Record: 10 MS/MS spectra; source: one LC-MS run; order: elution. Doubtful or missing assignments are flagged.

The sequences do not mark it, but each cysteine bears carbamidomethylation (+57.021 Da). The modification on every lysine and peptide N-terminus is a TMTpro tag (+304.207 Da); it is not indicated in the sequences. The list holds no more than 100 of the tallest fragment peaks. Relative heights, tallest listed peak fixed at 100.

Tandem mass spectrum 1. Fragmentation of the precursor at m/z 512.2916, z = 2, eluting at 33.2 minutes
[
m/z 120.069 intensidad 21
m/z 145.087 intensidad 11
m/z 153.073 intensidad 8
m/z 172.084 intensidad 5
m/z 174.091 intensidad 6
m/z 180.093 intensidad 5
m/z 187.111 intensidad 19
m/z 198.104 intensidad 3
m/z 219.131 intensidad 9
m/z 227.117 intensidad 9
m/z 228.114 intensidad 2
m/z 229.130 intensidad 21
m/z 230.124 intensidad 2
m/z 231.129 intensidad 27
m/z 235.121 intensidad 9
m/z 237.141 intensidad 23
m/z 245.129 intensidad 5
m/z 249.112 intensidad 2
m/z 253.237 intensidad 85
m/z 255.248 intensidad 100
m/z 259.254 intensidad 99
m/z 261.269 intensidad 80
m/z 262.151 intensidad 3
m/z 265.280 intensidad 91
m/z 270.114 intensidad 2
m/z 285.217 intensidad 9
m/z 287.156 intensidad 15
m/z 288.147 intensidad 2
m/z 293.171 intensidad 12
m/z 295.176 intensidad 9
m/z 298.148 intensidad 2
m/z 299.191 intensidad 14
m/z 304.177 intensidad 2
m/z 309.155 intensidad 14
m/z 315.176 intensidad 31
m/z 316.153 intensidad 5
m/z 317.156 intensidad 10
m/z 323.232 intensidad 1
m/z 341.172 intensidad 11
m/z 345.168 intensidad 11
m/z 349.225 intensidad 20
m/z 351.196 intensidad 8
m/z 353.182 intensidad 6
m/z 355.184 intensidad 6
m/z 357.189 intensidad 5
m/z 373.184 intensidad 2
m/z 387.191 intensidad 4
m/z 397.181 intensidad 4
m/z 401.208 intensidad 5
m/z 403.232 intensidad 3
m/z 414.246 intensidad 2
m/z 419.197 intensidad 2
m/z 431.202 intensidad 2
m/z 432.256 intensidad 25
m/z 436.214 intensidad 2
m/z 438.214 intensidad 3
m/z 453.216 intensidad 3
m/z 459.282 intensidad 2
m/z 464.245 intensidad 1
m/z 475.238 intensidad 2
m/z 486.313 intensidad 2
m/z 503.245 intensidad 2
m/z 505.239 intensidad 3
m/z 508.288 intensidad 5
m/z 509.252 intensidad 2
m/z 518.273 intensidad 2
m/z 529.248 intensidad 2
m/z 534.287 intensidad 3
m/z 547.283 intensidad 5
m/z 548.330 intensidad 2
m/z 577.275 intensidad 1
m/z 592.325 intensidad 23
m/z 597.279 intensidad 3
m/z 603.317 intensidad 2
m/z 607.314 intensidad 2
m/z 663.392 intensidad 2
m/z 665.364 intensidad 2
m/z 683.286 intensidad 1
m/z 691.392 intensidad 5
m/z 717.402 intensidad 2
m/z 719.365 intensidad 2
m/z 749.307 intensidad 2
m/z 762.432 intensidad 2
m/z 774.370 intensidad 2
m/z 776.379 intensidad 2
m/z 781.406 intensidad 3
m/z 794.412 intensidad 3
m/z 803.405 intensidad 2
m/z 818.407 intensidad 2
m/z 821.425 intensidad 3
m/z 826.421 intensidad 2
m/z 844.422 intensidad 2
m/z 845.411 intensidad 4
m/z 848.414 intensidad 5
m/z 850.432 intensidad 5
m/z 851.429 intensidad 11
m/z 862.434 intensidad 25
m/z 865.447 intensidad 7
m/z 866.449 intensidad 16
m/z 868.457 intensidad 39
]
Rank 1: unknown

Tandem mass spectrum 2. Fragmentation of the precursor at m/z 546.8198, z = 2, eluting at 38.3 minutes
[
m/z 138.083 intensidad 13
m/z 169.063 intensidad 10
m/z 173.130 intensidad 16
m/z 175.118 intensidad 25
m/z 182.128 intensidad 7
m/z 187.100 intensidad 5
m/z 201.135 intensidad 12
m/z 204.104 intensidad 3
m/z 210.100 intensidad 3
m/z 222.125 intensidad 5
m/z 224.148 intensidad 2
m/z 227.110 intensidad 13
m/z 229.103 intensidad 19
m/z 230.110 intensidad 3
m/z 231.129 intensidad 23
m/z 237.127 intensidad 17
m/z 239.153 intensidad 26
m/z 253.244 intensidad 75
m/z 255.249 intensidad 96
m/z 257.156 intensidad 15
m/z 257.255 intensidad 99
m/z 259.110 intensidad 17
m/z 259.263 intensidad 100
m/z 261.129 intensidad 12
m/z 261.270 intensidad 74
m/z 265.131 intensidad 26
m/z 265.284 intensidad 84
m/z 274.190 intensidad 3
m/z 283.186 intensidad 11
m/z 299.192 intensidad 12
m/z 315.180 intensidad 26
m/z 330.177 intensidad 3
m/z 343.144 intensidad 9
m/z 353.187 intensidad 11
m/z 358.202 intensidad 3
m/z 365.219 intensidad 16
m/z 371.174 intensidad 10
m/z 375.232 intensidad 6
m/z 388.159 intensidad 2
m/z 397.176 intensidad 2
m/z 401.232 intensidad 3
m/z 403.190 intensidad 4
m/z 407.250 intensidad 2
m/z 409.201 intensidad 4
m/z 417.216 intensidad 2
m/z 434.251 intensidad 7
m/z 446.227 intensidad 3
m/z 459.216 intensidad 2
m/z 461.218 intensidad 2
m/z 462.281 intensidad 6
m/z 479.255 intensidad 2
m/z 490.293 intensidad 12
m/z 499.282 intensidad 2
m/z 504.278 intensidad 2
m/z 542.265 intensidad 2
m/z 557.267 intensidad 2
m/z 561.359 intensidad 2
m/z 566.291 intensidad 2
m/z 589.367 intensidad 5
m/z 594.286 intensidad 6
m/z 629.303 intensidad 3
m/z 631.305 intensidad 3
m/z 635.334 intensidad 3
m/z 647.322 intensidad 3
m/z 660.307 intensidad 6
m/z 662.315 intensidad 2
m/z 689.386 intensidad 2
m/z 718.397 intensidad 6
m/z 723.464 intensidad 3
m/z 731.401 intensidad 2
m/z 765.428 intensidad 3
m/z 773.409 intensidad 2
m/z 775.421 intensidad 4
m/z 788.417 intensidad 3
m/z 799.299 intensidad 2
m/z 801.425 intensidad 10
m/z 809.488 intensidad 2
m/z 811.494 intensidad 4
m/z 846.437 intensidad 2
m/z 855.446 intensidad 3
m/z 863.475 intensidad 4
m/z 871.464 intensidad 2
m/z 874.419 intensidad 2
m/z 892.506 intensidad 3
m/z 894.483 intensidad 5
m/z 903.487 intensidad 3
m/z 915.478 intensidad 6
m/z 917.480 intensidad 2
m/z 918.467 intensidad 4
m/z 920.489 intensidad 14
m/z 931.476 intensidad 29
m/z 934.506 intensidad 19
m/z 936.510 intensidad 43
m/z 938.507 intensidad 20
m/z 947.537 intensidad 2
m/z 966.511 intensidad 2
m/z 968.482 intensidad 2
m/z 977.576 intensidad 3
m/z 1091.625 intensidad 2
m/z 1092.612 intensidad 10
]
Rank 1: GQVETVR
How sure: likely, 70%
What each peak is:
* 175.118 = y1
* 257.156 = y2-NH3
* 274.190 = y2
* 358.202 = y3-NH3
* 375.232 = y3
* 490.293 = b2
* 504.278 = y4
* 561.359 = a3
* 589.367 = b3
* 718.397 = b4
* 731.401 = y6

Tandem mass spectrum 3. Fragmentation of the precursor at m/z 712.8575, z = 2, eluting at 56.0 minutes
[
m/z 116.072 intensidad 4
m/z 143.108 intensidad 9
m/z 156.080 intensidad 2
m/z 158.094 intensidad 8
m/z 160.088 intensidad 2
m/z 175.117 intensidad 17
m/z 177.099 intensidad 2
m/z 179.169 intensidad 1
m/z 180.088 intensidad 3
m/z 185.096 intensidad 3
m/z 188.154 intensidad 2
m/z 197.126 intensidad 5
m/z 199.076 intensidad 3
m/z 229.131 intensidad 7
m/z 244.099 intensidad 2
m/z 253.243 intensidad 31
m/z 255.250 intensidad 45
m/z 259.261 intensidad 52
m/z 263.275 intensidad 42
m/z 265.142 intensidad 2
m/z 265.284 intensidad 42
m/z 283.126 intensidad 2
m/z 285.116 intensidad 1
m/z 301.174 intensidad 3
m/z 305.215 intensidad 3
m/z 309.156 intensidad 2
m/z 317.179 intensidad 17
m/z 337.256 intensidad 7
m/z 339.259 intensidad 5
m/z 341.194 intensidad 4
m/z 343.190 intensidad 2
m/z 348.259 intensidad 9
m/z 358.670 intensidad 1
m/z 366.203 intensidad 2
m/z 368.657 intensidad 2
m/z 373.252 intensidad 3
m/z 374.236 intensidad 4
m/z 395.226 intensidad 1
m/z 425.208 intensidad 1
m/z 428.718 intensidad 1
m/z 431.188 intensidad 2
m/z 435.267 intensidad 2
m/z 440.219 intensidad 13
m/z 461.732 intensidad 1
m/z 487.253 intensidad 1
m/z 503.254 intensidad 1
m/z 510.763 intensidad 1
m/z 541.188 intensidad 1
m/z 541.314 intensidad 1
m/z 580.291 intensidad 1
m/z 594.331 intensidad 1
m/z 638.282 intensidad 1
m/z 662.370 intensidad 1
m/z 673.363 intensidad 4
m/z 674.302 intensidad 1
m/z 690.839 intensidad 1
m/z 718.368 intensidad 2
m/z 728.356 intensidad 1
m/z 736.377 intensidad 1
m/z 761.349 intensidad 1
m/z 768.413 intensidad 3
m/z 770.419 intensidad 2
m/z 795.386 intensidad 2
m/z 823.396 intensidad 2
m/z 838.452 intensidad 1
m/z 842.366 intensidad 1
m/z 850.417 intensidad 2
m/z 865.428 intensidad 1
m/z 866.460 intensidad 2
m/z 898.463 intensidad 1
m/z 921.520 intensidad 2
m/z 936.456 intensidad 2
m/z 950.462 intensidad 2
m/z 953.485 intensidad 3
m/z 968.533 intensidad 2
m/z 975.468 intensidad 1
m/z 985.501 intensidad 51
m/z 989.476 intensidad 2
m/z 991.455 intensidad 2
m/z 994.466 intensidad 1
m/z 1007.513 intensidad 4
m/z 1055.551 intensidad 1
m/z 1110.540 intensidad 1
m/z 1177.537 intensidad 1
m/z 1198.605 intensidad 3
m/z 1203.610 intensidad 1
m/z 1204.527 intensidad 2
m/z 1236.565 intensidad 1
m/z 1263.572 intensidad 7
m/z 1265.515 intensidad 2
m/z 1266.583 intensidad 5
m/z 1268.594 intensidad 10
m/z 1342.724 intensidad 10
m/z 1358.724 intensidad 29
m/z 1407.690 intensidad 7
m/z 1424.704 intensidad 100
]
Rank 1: ESTNEAAWGR
How sure: possible, 55%
What each peak is:
* 158.094 = y1-NH3
* 175.117 = y1
* 305.215 = cleaved tag
* 594.331 = a3
* 718.368 = b4-H2O
* 736.377 = b4
* 865.428 = b5
* 936.456 = b6
* 989.476 = b7-H2O
* 991.455 = y9
* 1007.513 = b7
* 1424.704 = precursor

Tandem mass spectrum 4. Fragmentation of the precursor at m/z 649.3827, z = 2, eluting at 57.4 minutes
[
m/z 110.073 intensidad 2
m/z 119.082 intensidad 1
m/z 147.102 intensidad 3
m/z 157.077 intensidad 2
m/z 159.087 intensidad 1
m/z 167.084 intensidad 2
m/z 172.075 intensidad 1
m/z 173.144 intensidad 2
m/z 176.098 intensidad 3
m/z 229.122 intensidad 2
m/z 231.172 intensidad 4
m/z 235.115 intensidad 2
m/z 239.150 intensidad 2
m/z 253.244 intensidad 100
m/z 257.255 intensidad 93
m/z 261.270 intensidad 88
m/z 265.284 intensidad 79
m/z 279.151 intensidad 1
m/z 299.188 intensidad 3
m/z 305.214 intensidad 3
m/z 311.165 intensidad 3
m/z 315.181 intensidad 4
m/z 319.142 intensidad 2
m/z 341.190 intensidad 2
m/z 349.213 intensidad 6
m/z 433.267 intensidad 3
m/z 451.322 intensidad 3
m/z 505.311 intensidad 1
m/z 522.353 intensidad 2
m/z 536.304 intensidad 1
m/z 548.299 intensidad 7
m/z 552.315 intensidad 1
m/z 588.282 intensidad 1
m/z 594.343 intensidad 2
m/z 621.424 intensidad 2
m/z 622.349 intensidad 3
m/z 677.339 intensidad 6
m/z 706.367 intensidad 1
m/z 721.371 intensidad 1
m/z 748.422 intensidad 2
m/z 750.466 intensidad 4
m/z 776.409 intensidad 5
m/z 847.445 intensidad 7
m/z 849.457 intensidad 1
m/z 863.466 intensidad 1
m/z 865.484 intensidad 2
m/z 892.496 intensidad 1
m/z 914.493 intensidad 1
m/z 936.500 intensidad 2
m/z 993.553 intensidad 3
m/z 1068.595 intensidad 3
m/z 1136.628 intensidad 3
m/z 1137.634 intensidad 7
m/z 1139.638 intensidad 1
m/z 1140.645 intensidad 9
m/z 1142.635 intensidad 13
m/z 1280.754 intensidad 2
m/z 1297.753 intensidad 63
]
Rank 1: unassigned

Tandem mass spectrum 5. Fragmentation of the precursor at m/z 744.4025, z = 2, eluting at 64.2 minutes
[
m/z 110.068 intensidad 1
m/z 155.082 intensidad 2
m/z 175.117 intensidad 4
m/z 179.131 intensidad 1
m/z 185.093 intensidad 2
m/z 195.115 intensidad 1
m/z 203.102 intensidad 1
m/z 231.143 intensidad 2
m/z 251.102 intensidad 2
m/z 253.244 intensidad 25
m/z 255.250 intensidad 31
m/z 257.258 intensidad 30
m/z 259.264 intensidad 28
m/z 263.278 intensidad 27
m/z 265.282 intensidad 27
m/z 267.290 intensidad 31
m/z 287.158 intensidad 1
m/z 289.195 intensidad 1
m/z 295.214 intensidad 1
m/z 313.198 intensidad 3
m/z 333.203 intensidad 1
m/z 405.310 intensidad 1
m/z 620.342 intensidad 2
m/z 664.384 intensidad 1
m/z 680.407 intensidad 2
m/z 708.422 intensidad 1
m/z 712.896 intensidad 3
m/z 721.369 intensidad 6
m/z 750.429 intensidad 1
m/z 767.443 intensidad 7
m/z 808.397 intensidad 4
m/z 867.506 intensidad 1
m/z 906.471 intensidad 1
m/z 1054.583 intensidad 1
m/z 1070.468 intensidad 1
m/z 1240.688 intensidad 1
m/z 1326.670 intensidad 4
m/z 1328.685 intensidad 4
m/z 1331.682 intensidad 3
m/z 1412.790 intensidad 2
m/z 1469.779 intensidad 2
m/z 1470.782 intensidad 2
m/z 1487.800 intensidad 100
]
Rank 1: EATDSPPPLTR
How sure: possible, 60%
What each peak is:
* 175.117 = y1
* 680.407 = y6
* 721.369 = b4
* 767.443 = y7
* 808.397 = b5
* 1487.800 = precursor

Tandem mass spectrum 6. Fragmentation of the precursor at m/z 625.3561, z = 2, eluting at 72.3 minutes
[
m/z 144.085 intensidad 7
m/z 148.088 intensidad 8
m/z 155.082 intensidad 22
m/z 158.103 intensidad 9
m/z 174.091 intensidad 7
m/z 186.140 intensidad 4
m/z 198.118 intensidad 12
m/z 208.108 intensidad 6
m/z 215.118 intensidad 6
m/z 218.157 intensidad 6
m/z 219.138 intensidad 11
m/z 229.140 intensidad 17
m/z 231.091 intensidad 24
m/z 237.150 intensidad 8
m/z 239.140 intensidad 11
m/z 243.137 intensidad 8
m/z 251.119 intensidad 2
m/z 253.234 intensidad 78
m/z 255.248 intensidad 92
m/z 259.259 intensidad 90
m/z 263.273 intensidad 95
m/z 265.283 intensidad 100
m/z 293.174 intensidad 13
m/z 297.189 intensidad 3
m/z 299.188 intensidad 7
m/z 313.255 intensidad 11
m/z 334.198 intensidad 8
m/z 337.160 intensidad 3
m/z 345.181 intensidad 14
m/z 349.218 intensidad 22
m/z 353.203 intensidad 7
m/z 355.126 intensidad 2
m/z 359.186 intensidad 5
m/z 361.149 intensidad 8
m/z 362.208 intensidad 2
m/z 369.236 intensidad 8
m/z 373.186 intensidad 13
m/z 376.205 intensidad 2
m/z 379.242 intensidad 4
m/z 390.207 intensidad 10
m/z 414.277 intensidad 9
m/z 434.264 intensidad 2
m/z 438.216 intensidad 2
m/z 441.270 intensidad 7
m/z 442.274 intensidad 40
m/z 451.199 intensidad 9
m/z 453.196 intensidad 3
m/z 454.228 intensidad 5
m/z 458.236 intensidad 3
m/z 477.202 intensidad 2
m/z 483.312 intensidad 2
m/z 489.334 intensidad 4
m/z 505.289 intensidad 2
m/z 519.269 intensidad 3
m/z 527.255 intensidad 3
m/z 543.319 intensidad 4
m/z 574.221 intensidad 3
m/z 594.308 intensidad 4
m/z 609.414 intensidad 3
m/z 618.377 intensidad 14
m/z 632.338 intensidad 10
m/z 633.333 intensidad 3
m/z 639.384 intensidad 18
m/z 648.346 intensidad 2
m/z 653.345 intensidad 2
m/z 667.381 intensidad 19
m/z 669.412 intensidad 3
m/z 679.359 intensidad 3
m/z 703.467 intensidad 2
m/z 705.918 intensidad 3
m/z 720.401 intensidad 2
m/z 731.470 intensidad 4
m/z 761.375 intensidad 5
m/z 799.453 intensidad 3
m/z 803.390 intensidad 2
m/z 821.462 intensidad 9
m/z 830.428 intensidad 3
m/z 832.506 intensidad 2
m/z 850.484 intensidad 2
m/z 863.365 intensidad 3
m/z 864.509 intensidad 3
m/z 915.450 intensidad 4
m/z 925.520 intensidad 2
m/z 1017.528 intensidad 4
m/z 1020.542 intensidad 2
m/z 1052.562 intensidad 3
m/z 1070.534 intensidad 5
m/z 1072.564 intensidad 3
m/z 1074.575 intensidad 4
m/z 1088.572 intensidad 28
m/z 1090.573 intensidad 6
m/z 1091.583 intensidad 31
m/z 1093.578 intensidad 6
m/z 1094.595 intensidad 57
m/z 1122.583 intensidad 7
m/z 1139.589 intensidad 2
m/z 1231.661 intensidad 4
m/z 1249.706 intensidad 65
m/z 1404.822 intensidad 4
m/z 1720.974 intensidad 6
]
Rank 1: ALELESQR
How sure: unlikely, 25%
What each peak is:
* 373.186 = y3-NH3
* 390.207 = y3
* 489.334 = b2
* 618.377 = b3
* 632.338 = y5
* 703.467 = a4
* 731.470 = b4
* 761.375 = y6
* 1249.706 = precursor

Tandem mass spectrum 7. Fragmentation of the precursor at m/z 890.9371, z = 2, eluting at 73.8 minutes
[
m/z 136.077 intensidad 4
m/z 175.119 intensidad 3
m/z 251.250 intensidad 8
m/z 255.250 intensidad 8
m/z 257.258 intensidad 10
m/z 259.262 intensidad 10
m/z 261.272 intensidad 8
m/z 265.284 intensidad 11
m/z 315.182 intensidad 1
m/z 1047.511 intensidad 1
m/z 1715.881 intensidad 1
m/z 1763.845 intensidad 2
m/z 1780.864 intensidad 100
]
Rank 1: GEQDTYAISSYSR
How sure: possible, 60%
What each peak is:
* 136.077 = imm. Y
* 175.119 = y1
* 1047.511 = y9
* 1780.864 = precursor

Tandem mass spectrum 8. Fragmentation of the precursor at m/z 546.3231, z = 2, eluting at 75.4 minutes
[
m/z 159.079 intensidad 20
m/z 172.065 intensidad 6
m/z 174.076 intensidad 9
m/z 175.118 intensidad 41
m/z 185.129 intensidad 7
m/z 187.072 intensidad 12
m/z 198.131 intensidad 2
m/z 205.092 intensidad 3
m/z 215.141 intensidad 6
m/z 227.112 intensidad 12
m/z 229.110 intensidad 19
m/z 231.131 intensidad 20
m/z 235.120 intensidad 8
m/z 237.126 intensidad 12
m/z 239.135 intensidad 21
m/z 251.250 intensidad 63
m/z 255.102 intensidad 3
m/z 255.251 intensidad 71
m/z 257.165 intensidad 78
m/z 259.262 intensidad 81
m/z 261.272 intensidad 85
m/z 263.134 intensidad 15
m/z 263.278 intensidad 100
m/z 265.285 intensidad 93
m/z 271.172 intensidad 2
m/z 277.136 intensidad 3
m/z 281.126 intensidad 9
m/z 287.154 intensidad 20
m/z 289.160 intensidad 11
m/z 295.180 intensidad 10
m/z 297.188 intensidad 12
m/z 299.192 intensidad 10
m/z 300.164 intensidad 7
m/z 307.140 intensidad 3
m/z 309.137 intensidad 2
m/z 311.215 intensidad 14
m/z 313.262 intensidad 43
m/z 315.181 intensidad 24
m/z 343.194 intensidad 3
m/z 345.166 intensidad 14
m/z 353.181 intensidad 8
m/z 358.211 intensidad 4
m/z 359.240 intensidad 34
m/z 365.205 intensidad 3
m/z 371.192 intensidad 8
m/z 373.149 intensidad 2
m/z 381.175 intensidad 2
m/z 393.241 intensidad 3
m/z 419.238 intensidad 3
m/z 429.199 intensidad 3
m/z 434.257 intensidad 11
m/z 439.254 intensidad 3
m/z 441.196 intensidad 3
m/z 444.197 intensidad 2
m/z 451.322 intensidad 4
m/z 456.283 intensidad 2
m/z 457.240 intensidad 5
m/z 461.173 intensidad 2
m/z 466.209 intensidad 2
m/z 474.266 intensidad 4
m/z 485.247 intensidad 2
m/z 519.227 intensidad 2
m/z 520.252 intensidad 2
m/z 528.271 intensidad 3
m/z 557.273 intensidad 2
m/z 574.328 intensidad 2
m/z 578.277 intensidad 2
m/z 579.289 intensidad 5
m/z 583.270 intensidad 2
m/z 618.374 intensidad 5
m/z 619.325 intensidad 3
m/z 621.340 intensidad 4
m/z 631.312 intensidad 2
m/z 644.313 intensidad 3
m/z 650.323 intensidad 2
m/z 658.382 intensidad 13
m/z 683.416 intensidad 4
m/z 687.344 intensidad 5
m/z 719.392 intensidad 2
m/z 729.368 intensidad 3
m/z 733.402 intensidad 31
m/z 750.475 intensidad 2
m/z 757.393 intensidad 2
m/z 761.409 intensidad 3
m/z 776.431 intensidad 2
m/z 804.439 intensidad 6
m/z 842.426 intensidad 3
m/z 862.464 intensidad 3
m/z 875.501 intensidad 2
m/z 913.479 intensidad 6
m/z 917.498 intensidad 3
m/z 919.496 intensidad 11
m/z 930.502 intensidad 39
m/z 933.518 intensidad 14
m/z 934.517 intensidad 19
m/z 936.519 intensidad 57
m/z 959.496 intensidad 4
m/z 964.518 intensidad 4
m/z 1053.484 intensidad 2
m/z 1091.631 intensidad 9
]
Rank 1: EIADAIR
How sure: possible, 45%
What each peak is:
* 175.118 = y1
* 271.172 = y2-NH3
* 359.240 = y3
* 434.257 = b1
* 457.240 = y4-NH3
* 474.266 = y4
* 528.271 = y5-NH3
* 618.374 = b3
* 658.382 = y6
* 733.402 = b4
* 804.439 = b5
* 1091.631 = precursor

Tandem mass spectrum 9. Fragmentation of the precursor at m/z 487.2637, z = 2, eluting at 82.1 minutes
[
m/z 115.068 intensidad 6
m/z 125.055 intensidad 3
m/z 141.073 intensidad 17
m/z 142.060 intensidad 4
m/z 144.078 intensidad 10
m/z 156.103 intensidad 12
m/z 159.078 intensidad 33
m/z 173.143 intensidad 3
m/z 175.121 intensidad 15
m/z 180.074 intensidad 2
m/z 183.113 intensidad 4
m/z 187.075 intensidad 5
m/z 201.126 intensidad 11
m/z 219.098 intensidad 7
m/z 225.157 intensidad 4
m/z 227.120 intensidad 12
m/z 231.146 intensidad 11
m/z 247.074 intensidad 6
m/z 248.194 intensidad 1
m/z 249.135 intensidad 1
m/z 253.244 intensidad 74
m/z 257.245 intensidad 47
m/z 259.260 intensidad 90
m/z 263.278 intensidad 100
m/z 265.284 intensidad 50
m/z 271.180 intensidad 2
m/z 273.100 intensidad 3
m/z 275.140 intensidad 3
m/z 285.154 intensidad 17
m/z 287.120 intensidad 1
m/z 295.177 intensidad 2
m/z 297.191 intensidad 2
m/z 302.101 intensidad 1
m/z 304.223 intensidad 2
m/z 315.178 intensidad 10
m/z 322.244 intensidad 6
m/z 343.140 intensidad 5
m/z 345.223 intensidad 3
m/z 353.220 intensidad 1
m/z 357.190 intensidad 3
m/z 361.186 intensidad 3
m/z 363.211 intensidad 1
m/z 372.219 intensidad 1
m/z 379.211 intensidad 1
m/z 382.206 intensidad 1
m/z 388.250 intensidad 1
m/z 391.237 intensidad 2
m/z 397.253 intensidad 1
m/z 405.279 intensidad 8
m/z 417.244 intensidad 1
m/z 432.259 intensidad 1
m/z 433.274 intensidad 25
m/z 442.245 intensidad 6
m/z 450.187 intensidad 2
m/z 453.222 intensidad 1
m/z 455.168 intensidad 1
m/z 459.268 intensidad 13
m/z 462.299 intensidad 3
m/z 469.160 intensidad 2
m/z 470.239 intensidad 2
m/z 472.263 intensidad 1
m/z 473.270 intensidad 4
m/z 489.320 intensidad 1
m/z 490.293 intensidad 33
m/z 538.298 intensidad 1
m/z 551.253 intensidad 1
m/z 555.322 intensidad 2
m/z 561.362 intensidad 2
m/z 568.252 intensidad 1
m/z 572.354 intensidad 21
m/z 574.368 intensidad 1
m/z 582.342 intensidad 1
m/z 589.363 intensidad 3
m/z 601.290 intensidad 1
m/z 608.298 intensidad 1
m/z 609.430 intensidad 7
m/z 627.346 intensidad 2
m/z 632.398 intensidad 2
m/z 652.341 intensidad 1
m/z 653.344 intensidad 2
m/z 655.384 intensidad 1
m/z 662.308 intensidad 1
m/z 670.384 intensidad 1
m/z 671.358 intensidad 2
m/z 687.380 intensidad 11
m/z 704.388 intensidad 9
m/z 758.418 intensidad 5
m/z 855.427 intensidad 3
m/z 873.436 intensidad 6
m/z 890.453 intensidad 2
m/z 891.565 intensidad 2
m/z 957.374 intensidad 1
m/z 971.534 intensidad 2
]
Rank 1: none found
Part of the spectrum fits: QGVDADINGLR, 3+, precursor 487.94. Ions: y1 175.121, y3 345.223, y4 459.268, b2 490.293, y5 572.354, b3 589.363, y6 687.380, b4 704.388, y7 758.418, b6 890.453

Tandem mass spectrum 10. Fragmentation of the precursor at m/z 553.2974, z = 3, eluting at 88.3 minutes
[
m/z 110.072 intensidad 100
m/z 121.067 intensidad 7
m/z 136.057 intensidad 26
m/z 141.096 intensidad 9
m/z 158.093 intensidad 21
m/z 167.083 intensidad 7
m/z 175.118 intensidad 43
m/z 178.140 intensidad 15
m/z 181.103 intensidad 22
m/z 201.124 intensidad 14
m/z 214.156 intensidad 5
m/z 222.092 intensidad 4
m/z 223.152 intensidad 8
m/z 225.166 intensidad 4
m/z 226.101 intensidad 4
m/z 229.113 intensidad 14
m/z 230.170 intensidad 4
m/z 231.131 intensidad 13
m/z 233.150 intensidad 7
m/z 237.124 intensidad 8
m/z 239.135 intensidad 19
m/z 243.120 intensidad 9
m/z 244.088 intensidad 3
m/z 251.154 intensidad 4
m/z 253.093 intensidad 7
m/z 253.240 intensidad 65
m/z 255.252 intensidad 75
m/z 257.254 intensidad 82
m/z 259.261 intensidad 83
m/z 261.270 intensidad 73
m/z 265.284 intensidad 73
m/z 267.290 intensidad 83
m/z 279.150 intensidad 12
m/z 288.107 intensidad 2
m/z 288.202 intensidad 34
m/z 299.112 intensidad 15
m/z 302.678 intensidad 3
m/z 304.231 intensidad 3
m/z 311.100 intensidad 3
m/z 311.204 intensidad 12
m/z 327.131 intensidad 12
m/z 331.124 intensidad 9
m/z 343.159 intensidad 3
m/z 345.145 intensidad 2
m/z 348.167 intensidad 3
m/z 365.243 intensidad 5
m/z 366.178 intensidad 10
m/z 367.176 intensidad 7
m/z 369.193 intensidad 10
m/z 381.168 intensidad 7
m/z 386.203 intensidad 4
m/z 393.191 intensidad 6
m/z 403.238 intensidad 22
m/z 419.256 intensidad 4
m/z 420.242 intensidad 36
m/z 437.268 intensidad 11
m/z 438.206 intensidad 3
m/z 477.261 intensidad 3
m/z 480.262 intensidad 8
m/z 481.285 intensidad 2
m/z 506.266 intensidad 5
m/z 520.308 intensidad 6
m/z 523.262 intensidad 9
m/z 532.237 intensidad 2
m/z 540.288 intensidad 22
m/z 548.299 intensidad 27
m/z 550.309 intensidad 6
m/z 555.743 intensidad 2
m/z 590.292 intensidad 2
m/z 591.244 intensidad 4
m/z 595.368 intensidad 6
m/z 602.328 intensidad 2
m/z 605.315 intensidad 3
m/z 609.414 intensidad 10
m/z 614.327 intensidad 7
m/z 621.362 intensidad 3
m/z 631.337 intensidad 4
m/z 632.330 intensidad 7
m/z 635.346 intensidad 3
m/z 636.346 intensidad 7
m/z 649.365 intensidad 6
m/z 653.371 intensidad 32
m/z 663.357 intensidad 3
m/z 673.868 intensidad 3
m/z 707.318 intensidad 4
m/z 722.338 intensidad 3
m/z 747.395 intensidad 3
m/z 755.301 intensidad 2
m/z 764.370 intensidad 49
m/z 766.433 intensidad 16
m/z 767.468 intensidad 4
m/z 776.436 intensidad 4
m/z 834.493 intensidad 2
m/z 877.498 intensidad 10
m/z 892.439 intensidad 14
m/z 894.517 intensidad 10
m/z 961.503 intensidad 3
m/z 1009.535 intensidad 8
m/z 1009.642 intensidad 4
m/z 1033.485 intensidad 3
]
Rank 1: DQTDQILHDIR
How sure: confident, 99%
What each peak is:
* 110.072 = imm. H
* 158.093 = y1-NH3
* 175.118 = y1
* 288.202 = y2
* 366.178 = internal LHD
* 386.203 = y3-NH3
* 403.238 = y3
* 420.242 = b1
* 520.308 = a2
* 523.262 = y4-NH3
* 540.288 = y4
* 548.299 = b2
* 621.362 = a3
* 631.337 = b3-H2O
* 632.330 = b3-NH3
* 636.346 = y5-NH3
* 653.371 = y5
* 764.370 = b4
* 877.498 = y7-NH3
* 892.439 = b5
* 894.517 = y7
* 1009.535 = y8

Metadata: Sample origin: Cricetulus griseus. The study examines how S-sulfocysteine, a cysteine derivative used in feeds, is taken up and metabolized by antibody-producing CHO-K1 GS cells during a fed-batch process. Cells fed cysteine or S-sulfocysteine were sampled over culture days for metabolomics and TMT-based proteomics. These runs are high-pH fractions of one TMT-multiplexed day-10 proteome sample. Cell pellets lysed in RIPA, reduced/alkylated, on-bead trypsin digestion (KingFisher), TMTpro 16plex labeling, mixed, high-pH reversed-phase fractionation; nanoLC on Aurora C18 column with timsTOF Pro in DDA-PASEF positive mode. Recorded for this sample: run type: fraction series; strain: CHO-K1 GS; material: cells; extract: tryptic peptides, high pH reversed-phase fraction; fraction: fraction 1. Proteolysis: trypsin. The measurements were made on timsTOF Pro.